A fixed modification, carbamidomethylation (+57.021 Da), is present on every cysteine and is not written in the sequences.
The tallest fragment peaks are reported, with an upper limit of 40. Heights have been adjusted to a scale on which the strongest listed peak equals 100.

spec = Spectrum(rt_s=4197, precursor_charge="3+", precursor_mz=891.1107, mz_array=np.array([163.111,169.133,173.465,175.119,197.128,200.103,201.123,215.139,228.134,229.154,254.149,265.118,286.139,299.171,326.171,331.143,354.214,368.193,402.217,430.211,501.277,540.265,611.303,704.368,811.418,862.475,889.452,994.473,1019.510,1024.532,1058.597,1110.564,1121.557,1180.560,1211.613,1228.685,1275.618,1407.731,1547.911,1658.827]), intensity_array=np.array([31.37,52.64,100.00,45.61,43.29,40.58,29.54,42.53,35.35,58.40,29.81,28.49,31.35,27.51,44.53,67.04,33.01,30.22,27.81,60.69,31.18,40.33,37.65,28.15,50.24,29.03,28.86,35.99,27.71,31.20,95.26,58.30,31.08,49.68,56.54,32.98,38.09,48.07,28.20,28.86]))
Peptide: GAAMVPSEGTIYSPVTGEITVAYETK
Confidence: very likely, 90%
Alternative assignments: -
PTMs: none
Calculated monoisotopic mass: 2670.3098 Da
Precursor error: +0.2 ppm
Share of listed intensity explained: 33%
Bonds covered: 9 of 25
Fragment ions:
b3	200.103
b4	331.143
a5	402.217
b5	430.211
y4	540.265
y5	611.303
y13^2+	704.368
y7	811.418
y10	1110.564
y21^2+	1121.557
y11	1211.613
y13	1407.731

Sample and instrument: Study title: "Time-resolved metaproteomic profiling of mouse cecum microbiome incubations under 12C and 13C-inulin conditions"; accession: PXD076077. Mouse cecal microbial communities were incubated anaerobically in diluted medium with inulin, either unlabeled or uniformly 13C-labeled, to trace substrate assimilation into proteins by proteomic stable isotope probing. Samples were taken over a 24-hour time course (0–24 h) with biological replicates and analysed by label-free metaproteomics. Proteolysis was carried out with trypsin. Note that the data were acquired on Orbitrap Fusion with HCD fragmentation.